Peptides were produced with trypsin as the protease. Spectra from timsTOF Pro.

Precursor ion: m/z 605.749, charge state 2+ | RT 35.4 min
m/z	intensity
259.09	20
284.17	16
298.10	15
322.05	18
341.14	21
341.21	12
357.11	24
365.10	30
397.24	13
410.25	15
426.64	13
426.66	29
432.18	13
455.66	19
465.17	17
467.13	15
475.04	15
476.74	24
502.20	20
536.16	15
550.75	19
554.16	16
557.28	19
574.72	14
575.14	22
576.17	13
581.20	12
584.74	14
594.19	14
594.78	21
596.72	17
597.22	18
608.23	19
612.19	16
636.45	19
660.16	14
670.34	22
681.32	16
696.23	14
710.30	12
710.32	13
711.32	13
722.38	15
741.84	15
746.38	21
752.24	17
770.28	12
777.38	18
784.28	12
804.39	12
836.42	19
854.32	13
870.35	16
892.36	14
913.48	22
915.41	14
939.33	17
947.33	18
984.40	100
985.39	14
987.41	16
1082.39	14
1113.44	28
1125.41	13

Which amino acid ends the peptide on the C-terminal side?
Arginine, R.

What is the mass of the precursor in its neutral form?
By the relation M = (m/z − 1.00728) × 2, M is 1209.483 Da.

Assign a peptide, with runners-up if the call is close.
{"PENC[Carbamidomethyl]C[Carbamidomethyl]FLDR": "98%"}

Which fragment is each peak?
710.32 y5; 870.35 y6 +C[Carbamidomethyl]; 984.40 y7 +N; 1113.44 y8 +E; 341.14 b3 +PEN

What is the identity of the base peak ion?
m/z 984.40 is assigned as y7, that is, the last 7 residues (NCCFLDR), charge 1+.

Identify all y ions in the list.
y5, y6, y7 and y8.

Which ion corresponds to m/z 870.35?
m/z 870.35 is identified as y6, representing the last 6 residues (CCFLDR), charge 1+.